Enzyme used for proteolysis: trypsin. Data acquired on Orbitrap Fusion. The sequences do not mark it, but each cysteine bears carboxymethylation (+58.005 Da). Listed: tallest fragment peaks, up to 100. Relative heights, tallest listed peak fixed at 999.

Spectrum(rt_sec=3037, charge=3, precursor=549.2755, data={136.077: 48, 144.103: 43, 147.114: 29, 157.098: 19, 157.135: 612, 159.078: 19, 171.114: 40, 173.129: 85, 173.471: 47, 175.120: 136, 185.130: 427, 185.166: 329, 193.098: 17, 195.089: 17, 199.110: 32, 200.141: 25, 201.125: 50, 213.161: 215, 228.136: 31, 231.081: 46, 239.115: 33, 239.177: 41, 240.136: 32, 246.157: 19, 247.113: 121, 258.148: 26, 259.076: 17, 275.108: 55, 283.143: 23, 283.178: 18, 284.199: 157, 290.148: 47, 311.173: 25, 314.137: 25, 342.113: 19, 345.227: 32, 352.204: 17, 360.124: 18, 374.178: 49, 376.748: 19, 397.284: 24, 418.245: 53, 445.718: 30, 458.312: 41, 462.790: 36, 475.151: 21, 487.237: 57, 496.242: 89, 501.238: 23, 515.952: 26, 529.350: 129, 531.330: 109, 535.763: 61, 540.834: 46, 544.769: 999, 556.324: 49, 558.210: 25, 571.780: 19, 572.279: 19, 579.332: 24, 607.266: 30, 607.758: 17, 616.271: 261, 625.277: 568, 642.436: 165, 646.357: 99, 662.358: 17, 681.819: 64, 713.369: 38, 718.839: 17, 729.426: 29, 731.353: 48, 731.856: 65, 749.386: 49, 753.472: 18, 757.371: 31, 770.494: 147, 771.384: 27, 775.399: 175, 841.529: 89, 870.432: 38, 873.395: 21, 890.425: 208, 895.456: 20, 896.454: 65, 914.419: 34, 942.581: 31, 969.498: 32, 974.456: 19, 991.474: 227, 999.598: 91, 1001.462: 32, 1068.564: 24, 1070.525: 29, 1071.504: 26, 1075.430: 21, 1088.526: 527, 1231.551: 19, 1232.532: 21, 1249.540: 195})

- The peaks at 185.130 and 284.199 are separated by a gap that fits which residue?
  For a gap of 99.069, the match is valine (V), with residue mass 99.068.

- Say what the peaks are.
  175.120 (y1 +R); 290.148 (y2 +D); 418.245 (y3 +K); 531.330 (y4 +L); 646.357 (y5 +D); 775.399 (y6 +E); 890.425 (y7 +D); 445.718 (y7^2+); 991.474 (y8 +T); 496.242 (y8^2+); 1088.526 (y9 +P); 544.769 (y9^2+); 1249.540 (y10 +C); 625.277 (y10^2+); 681.819 (y11^2+ +I); 731.353 (y12^2+ +V); 185.130 (b2 +AI); 284.199 (b3 +V); 397.284 (b4 +I); 873.395 (y7-NH3); 974.456 (y8-NH3); 487.237 (y8-H2O^2+); 1070.525 (y9-H2O); 1071.504 (y9-NH3); 535.763 (y9-H2O^2+); 616.271 (y10-H2O^2+); 157.135 (a2); 171.114 (int PT-CO); 185.166 (int IV-CO); 199.110 (int PT); 213.161 (int IV); 231.081 (int CP-CO); 247.113 (int IC-CO); 259.076 (int CP); 275.108 (int IC); 314.137 (int PTD); 342.113 (int CPT-H2O); 360.124 (int CPT); 374.178 (int VIC); 475.151 (int CPTD); 558.210 (int PTDED); 731.856 (y12^2+ isotope)

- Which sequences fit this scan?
  AIVICPTDEDLKDR
ID confidence: 99%

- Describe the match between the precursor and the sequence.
  theoretical_mz=549.2749; error=+1.1 ppm.

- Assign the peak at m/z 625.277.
  The peak at m/z 625.277 is the ion y10^2+, which here means the last 10 residues (CPTDEDLKDR), charge 2+.

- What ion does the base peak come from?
  What appears at m/z 544.769 is y9^2+, namely the last 9 residues (PTDEDLKDR), charge 2+.

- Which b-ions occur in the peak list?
  b2, b3 and b4.